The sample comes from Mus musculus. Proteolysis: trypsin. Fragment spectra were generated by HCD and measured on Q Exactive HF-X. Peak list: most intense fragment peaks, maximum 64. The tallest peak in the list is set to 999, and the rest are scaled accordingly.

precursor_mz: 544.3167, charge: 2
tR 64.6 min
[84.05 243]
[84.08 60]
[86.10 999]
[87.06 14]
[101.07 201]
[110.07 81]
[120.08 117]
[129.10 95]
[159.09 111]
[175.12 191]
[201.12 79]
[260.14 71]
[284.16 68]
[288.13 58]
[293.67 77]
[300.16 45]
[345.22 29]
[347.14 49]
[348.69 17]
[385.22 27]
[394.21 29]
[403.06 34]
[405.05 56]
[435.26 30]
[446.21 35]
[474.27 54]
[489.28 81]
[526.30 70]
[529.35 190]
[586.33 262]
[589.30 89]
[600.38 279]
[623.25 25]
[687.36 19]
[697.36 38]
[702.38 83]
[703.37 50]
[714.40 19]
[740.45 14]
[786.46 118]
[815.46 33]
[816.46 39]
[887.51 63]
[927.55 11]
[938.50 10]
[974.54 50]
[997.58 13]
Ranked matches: {"LSTWAGALLR": "99%"}
Modifications: none; Theoretical neutral mass: 1086.6186 Da; Bonds covered: 6 of 9; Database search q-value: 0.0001; Protein match: Mitochondrial import inner membrane translocase subunit Tim29 (Timm29, Q8BGX2); Residues: 37-46
Fragment matches: 175.12 -> y1 +R; 529.35 -> y5; 600.38 -> y6 +A; 786.46 -> y7 +W; 887.51 -> y8 +T; 974.54 -> y9 +S; 201.12 -> b2 +LS; 385.22 -> y7-NH3++; 435.26 -> y8-H2O++; 284.16 -> b3-H2O; 260.14 -> int. TW-CO; 288.13 -> int. TW; 446.21 -> int. STWA; 86.10 -> imm L/I; 159.09 -> imm W